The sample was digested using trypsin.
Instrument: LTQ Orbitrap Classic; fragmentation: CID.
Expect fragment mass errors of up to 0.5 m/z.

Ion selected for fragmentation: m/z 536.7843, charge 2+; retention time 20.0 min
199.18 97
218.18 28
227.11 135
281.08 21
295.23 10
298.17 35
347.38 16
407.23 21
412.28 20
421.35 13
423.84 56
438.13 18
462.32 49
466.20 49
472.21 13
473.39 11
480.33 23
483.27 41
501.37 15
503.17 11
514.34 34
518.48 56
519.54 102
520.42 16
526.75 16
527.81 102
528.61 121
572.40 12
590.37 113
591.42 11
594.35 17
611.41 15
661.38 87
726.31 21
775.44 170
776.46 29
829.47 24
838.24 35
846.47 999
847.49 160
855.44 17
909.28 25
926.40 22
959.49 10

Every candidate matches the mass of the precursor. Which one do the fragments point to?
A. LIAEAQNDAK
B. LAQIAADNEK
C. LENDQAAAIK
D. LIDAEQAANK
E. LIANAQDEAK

E. b and y ions that find a matching peak: 10 for A, 3 for B, 5 for C, 6 for D and 19 for E.

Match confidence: 0.99
Peak identities:
199.18	a2
218.18	y2
227.11	b2
298.17	b3
412.28	b4
423.84	y8++
462.32	y4
466.20	b5-NH3
480.33	y9++
483.27	b5
527.81	precursor-H2O++
590.37	y5
591.42	y5 13C
611.41	b6
661.38	y6
726.31	b7
775.44	y7
776.46	y7 13C
829.47	y8-NH3
846.47	y8
847.49	y8 13C
926.40	b9